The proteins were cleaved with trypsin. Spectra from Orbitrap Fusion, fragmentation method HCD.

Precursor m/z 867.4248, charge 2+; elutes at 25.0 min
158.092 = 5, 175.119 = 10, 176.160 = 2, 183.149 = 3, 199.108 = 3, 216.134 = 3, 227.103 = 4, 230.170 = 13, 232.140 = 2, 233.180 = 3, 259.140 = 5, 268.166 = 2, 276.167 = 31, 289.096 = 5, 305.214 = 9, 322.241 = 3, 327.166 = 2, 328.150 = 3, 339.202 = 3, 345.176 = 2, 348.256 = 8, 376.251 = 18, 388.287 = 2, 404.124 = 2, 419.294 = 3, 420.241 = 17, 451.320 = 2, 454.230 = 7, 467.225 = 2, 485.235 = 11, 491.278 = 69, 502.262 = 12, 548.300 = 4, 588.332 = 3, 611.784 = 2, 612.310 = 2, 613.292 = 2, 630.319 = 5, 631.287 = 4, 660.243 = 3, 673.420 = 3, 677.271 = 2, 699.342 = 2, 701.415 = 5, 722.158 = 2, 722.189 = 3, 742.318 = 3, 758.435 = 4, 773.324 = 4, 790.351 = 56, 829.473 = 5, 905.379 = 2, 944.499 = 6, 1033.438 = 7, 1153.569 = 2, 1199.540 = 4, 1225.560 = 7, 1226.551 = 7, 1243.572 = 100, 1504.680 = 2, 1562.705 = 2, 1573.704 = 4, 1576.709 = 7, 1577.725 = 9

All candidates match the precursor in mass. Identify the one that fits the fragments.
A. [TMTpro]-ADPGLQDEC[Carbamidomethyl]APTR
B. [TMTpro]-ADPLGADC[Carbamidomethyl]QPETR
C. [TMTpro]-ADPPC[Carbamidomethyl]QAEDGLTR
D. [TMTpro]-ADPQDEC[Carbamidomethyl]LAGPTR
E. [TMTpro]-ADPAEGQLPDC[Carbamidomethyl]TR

(B)
Tally of matched b and y ions: 7 for A, 15 for B, 6 for C, 6 for D and 6 for E.

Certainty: very high
Ion assignments: 175.119 = y1, 276.167 = y2, 502.262 = y4, 630.319 = y5, 790.351 = y6, 905.379 = y7, 1033.438 = y9, 1243.572 = y11, 376.251 = b1, 491.278 = b2, 588.332 = b3, 701.415 = b4, 758.435 = b5, 829.473 = b6, 944.499 = b7, 158.092 = y1-NH3, 259.140 = y2-NH3, 485.235 = y4-NH3, 612.310 = y5-H2O, 613.292 = y5-NH3, 773.324 = y6-NH3, 1225.560 = y11-H2O, 1226.551 = y11-NH3, 348.256 = a1, 673.420 = a4, 199.108 = int(PE-CO), 227.103 = int(PE), 268.166 = int(PLG), 289.096 = int(C[Carbamidomethyl]Q), 328.150 = int(PET), 339.202 = int(PLGA), 404.124 = int(DC[Carbamidomethyl]Q), 454.230 = int(PLGAD), 305.214 = cleaved tag